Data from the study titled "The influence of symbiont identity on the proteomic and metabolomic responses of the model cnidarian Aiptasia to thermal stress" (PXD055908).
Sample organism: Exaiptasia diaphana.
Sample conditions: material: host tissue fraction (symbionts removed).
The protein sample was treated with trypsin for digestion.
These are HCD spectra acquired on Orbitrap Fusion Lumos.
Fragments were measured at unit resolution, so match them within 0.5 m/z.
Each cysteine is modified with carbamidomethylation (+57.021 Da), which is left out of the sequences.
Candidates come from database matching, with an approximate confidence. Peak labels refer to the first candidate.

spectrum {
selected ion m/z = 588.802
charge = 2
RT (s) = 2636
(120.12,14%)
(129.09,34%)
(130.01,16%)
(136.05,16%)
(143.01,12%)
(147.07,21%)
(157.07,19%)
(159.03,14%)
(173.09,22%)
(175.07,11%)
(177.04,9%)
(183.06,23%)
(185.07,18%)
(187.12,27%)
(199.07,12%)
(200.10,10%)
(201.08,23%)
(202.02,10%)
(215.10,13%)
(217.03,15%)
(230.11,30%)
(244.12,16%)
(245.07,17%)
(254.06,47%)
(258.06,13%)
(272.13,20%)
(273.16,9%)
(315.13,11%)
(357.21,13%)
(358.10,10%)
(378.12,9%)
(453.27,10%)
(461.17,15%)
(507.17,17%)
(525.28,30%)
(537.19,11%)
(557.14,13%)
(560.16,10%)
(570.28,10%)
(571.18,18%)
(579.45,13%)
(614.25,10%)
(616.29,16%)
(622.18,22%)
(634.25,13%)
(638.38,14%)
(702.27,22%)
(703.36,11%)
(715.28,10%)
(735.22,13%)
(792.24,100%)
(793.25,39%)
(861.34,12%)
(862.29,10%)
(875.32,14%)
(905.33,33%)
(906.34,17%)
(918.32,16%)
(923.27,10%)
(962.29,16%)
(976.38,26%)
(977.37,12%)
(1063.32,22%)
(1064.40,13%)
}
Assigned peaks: 147.07 = y1, 378.12 = y3, 507.17 = y4, 622.18 = y5, 735.22 = y6, 792.24 = y7, 905.33 = y8, 453.27 = y8++, 976.38 = y9, 1063.32 = y10, 201.08 = b2, 272.13 = b3, 129.09 = y1-H2O, 183.06 = b2-H2O, 254.06 = b3-H2O, 537.19 = b6-H2O, 173.09 = a2, 244.12 = a3, 357.21 = a4, 793.25 = y7 13C, 906.34 = y8 13C, 977.37 = y9 13C, 1064.40 = y10 13C
Peptide candidates: {"LSAIGIDECAK": 0.99}
Mods: only the fixed ones
Calculated mass: 1175.5856 Da
Protein: Uncharacterized protein (A0A913X7I8)
Taxon: Exaiptasia diaphana
Measured neutral mass: 1175.589 Da
Residues whose order the peaks leave open: C9-A10